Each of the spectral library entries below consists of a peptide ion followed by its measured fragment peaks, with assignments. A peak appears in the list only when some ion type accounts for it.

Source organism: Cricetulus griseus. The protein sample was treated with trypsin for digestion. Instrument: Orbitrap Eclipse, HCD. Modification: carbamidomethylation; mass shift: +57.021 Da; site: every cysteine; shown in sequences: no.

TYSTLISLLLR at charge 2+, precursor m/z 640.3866
1015.651:88[y9]  928.619:23[y8]
827.571:21[y7]  714.488:55[y6]
601.404:34[y5]  548.274:5[b5-18]
514.372:6[y4]  435.188:9[b4-18]
401.288:6[y3]  334.140:7[b3-18]
265.119:29[b2]  251.103:5[YS internal]
237.124:100[a2]  223.108:12[YS-28 internal]
215.139:9[TL internal]  187.144:15[TL-28 internal]
175.119:12[y1]  136.076:59[Y immonium]
P(correct): 0.99

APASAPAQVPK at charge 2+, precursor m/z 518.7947
965.542:5[y10]  868.490:69[y9]
850.479:2[y9-18]  797.452:64[y8]
793.421:7[b9]  779.442:2[y8-18]
775.411:3[b9-18]  710.421:27[y7]
694.353:4[b8]  639.383:96[y6]
542.331:3[y5]  509.789:7[parent-18^2]
483.275:100[y10^2]  474.270:18[y10-18^2]
471.294:3[y4]  398.204:16[b5]
396.225:23[PAQV internal]  390.225:1[y8-18^2]
380.194:16[b5-18]  370.209:9[a5]
368.194:2[APAQ internal]  355.714:3[y7^2]
343.235:7[y3]  327.167:24[b4]
320.196:8[y6^2]  309.156:22[b4-18]
299.172:6[a4]  297.156:16[PAQ internal]
256.130:11[PAS internal]  244.166:46[y2]
240.135:22[b3]  238.119:7[PAS-18 internal]
226.155:6[y2-18]  222.124:3[b3-18]
212.140:2[a3]  169.097:67[b2]
159.077:2[AS internal]  147.113:4[y1]
141.103:49[a2]  129.102:6[y1-18]
P(correct): 0.99

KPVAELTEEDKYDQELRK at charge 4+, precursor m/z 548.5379
983.492:9[y16^2]  951.490:32[y7]
933.958:40[y15^2]  924.953:11[y15-18^2]
898.440:10[y14^2]  868.479:9[b8]
833.919:17[y13^2]  788.427:22[y6]
777.377:100[y12^2]  768.872:15[y12-18^2 13C]
768.374:14[y12-18^2]  759.869:15[b13^2]
750.862:7[b13-18^2]  739.436:19[b7]
726.853:98[y11^2]  721.426:14[b7-18]
717.848:48[y11-18^2]  688.349:34[y17^3]
682.346:12[b17^3]  673.400:23[y5]
662.332:69[y10^2]  653.326:34[y10-18^2]
638.388:82[b6]  621.364:8[b6-17]
597.811:36[y9^2]  545.342:16[y4]
544.534:36[parent-17^4 13C]  544.284:42[parent-17^4]
544.035:19[parent-18^4]  540.293:25[y8^2]
525.304:99[b5]  518.588:20[y12^3]
510.293:8[PVAEL internal]  508.278:11[b5-17]
476.249:9[y7^2]  416.299:20[y3]
397.209:17[PVAE internal]  396.262:14[b4]
370.222:8[b7^2]  337.204:12[y5^2]
328.691:11[y5-17^2]  325.224:8[b3]
268.166:9[PVA internal]  231.098:10[TE internal]
226.155:8[b2]  203.103:7[TE-28 internal]
197.129:15[PV internal]  169.134:21[PV-28 internal]
P(correct): 0.99

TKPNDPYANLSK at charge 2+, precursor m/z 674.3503
1118.547:100[y10]  1114.552:3[b10]
1101.523:5[y10-17]  1100.534:2[y10-18]
1021.500:10[y9]  1001.468:3[b9]
907.452:12[y8]  792.425:47[y7]
775.404:2[y7-17]  774.415:2[y7-18]
695.373:3[y6]  665.837:11[parent-17^2]
658.284:3[PNDPYA internal]  646.316:3[PYANLS internal]
623.826:7[y11^2]  559.778:78[y10^2]
559.288:3[PYANL internal]  556.274:6[b5]
551.266:7[y10-17^2]  550.773:3[y10-18^2]
532.310:5[y5]  461.272:6[y4]
446.204:2[PYAN internal]  347.230:3[y3]
327.130:19[PND internal]  234.145:9[y2]
230.150:32[b2]  216.134:2[y2-18]
212.140:12[b2-18]  212.103:9[PN internal]
147.113:5[y1]  129.102:74[y1-18]
P(correct): 0.99

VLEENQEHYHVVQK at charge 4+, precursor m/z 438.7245
910.491:16[y7]  773.432:22[y6]
770.365:44[y12^2]  761.858:25[y12-17^2]
761.360:21[y12-18^2]  705.843:56[y11^2]
697.335:30[y11-17^2]  696.838:28[y11-18^2]
641.322:43[y10^2]  632.805:15[y10-17^2]
610.369:23[y5]  584.301:10[y9^2]
575.789:29[y9-17^2]  575.295:10[y9-18^2]
520.271:17[y8^2]  511.265:21[y8-18^2]
473.309:24[y4]  455.749:25[y7^2]
387.220:11[y6^2]  374.241:36[y3]
372.153:11[ENQ internal]  275.172:31[y2]
258.146:37[y2-17]  257.161:22[y2-18]
243.135:27[LE internal]  243.109:8[NQ internal]
228.135:11[VQ internal]  215.139:54[LE-28 internal]
213.160:26[b2]  185.165:100[a2]
147.113:28[y1]
P(correct): 0.99

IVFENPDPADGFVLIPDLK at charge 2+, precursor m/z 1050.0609
1611.843:7[y15 13C]  1610.841:6[y15]
1496.799:34[y14]  1399.739:4[y13]
1302.604:2[b12]  1284.720:28[y12]
1116.630:4[y10]  1001.604:9[y9]
912.447:12[b8]  815.394:3[b7]
798.370:2[b7-17]  797.513:5[y7]
749.406:5[y14^2 13C]  748.904:5[y14^2]
700.367:11[b6]  698.446:11[y6]
642.865:4[y12^2]  603.315:11[b5]
587.285:7[PADGFV internal]  586.289:4[b5-17]
585.362:15[y5]  575.320:3[a5]
496.204:6[PDPAD internal]  490.230:3[VFEN internal]
489.271:11[b4]  488.215:4[FENP internal]
472.277:100[y4]  461.277:3[a4]
454.266:4[y4-18]  417.250:2[GFVL internal]
391.162:26[FEN internal]  381.177:3[PDPA internal]
376.187:4[VFE internal]  375.225:3[y3]
360.229:9[b3]  327.130:3[NPD internal]
326.171:8[IPD internal]  284.124:3[DPA internal]
277.118:16[FE internal]  260.197:26[y2]
249.124:4[FE-28 internal]  247.144:3[VF internal]
244.093:4[EN internal]  213.160:24[b2]
213.087:9[PD internal]  212.103:3[NP internal]
185.165:11[a2]
P(correct): 0.99